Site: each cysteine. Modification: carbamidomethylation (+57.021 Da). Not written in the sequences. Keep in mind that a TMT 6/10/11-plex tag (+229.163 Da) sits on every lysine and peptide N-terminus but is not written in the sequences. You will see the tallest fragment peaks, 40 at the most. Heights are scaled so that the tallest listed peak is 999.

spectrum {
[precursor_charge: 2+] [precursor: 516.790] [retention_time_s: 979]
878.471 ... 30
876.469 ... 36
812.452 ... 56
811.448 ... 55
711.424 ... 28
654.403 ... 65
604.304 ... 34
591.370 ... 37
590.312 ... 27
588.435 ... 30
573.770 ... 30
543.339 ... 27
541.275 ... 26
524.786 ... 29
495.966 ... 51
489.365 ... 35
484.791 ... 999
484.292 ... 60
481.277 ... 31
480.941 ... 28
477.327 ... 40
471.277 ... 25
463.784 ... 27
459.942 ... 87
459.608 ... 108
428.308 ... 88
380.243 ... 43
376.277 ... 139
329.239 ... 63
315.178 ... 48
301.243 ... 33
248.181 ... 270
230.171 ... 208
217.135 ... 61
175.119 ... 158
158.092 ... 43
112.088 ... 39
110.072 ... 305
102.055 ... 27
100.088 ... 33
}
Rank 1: VVPEGM(ox)R (0.90)
Mods: oxidation on M6
Chemical formula: C41[13C]4H78N11[15N]O13S
Monoisotopic mass: 1031.5637 Da
Intensity explained: 51%
Bond coverage: 5 of 6
Protein match: Complement C3 (C3, P01026)
Species: Rattus norvegicus
Precursor neutral mass: 1031.565 Da
Peak identities: 102.055: imm E, 112.088: imm R-NH3, 158.092: y1-NH3, 175.119: y1, 230.171: intact tag, 301.243: a1, 315.178: y3-CH4SO, 329.239: b1, 428.308: b2, 484.791: precursor-CH4SO++, 541.275: y5-CH4SO, 654.403: b4, 711.424: b5

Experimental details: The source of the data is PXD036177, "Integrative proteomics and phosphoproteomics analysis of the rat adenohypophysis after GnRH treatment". Sample source (organism): Rattus norvegicus. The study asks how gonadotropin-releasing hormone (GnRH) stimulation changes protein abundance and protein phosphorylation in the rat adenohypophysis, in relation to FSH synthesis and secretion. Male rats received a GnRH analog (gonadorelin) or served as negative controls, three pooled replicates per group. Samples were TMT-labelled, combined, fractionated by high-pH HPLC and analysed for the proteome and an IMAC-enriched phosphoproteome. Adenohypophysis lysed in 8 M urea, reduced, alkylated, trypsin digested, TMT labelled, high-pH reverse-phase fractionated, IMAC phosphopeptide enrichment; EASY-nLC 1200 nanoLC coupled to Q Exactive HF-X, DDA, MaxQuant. Proteins were subjected to digestion with trypsin. The peptide ions were fragmented by HCD.